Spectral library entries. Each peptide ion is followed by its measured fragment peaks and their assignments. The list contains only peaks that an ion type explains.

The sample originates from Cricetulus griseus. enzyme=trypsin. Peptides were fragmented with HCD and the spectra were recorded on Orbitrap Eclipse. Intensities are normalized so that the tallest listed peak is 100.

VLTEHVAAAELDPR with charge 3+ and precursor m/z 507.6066
(175.118 6) y1
(185.164 24) a2
(213.159 7) b2
(237.135 4) internal HV
(272.171 100) y2
(368.155 9) internal TEH
(467.222 3) internal TEHV
(500.281 3) y4
(501.933 3) p-NH3 3+
(580.307 6) b5
(604.303 3) y11 2+
(629.331 5) y5
(654.825 4) y12 2+
(711.370 5) y13 2+
(750.417 4) b7
(771.394 7) y7
(821.442 8) b8
(842.436 12) y8
(941.496 5) y9
(1021.523 4) b10
Certainty: 99%

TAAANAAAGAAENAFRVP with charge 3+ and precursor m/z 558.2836
(173.091 79) b2
(215.138 38) y2
(244.128 29) b3
(371.240 33) y3
(500.254 34) b6
(518.310 79) y4
(571.282 31) b7
(589.342 49) y5
(699.346 69) b9
(703.388 100) y6
(770.385 33) b10
(832.431 62) y7
(903.469 59) y8
Certainty: 99%

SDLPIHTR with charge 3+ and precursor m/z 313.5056
(110.071 100) imm. H
(175.072 21) a2
(175.118 63) y1
(276.165 27) y2
(303.179 21) y5-H2O 2+
(413.225 68) y3
(526.310 35) y4
(623.360 58) y5
Certainty: 99%

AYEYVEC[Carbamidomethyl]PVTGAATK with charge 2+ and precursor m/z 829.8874
(207.112 70) a2
(235.107 62) b2
(235.143 8) internal YV-CO
(248.160 6) y2
(263.139 5) internal YV
(265.118 11) internal YE-CO
(275.103 3) internal YE-H2O
(293.113 26) internal YE
(319.197 9) y3
(364.149 57) b3
(374.172 6) internal EYV-H2O
(389.150 4) internal VEC[Carbamidomethyl]
(390.233 4) y4
(392.182 9) internal EYV
(447.256 15) y5
(452.732 4) y9 2+
(456.173 6) internal YEY
(497.268 4) internal PVTGAA
(499.217 8) a4
(527.211 22) b4
(548.302 26) y6
(626.280 9) b5
(726.409 3) y8-H2O
(744.422 76) y8
(755.323 5) b6
(886.443 3) y9-H2O
(904.453 63) y9
(1015.484 14) y10-H2O
(1033.495 100) y10
(1132.561 59) y11
(1295.627 38) y12
(1424.665 14) y13
Certainty: 99%